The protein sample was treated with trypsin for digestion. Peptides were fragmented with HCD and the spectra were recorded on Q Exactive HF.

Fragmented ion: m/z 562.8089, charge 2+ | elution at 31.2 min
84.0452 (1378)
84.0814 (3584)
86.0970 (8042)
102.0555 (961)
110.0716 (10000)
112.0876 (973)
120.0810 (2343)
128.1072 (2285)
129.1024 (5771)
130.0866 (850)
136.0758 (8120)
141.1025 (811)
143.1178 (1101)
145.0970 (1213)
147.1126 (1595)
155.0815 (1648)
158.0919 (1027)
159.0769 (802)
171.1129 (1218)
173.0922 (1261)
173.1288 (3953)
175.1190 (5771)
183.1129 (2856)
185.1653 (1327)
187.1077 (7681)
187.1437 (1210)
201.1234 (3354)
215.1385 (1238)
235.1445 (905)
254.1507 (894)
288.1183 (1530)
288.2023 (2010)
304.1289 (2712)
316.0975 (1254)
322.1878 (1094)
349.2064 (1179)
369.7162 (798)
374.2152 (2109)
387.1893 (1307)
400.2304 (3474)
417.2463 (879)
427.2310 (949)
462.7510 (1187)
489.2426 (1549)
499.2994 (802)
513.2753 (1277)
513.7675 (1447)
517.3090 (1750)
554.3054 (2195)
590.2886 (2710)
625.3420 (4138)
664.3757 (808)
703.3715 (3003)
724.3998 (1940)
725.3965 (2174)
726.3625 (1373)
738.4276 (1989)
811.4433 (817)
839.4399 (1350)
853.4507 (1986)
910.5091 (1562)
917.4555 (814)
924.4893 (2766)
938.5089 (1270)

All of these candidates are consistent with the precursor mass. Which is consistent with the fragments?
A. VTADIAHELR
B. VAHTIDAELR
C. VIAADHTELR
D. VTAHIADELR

Chosen: A (VTADIAHELR). Ion matches (b and y): 14 for A, 5 for B, 4 for C and 9 for D.

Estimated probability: 0.99
Peaks accounted for: 84.05 imm(E-H2O), 86.10 imm(L/I), 102.06 imm(E), 110.07 imm(H), 112.09 imm(R-NH3), 145.10 int TA-CO, 155.08 int TA-H2O, 158.09 y1-NH3, 173.09 int TA, 173.13 a2, 175.12 y1, 183.11 b2-H2O, 201.12 b2, 254.15 b3-H2O, 288.12 int TAD, 288.20 y2, 322.19 int IAH, 369.72 y6++, 387.19 b4, 417.25 y3, 427.23 y7++, 462.75 y8++, 513.28 y9++, 554.31 y4, 625.34 y5, 738.43 y6, 853.45 y7, 924.49 y8